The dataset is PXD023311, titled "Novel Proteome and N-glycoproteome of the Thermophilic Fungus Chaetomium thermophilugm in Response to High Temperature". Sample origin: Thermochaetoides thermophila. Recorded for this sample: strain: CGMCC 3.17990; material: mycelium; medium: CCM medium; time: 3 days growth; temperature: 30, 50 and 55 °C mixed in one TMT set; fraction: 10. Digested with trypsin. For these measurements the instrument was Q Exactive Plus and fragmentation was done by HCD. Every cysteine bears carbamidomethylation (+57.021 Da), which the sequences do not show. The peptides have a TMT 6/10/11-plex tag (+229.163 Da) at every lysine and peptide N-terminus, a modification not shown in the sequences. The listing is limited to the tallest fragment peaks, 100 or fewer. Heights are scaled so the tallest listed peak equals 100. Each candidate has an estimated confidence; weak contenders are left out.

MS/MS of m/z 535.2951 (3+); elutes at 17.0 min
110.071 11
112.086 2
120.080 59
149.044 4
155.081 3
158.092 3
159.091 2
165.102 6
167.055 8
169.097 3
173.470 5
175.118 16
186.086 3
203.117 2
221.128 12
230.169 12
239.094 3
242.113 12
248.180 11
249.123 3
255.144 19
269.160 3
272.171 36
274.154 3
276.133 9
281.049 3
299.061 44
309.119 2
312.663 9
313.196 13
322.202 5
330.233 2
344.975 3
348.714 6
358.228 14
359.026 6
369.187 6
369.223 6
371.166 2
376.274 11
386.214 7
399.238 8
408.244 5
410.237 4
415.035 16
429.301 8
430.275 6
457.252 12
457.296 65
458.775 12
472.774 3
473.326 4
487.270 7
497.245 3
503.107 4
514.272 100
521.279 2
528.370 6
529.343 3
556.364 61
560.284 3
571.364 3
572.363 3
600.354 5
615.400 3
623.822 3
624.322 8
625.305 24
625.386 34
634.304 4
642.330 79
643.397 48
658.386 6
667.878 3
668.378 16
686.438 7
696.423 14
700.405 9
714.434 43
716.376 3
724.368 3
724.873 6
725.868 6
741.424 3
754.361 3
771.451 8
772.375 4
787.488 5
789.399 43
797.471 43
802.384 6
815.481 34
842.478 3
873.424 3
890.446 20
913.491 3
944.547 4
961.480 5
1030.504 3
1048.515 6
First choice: GAVVSATFQGANPR
Confidence: near certain
Modifications: only the fixed ones
Formula: C67[13C]4H115N20[15N]O21
Theoretical neutral mass: 1602.8681 Da
Precursor error: -2.9 ppm
Intensity explained: 71%
Precursor neutral mass: 1602.863 Da
Stretches of unproven order: G1-A2
Annotated peaks: 112.086 [imm(R-NH3)], 120.080 [imm(F)], 158.092 [y1-NH3], 175.118 [y1], 186.086 [QG internal], 221.128 [TF-CO internal], 230.169 [intact tag], 249.123 [TF internal], 255.144 [y2-NH3], 272.171 [y2], 276.133 [FQ internal], 330.233 [a2], 358.228 [b2], 369.187 [y3-NH3], 371.166 [QGAN internal], 386.214 [y3], 429.301 [a3], 457.252 [y4], 457.296 [b3], 497.245 [y5-NH3], 514.272 [y5], 528.370 [a4], 556.364 [b4], 615.400 [a5], 625.305 [y6-NH3], 625.386 [b5-H2O], 642.330 [y6], 643.397 [b5], 686.438 [a6], 696.423 [b6-H2O], 714.434 [b6], 772.375 [y7-NH3], 787.488 [a7], 789.399 [y7], 797.471 [b7-H2O], 815.481 [b7], 873.424 [y8-NH3], 890.446 [y8], 944.547 [b8-H2O], 961.480 [y9], 1030.504 [y10-H2O], 1048.515 [y10]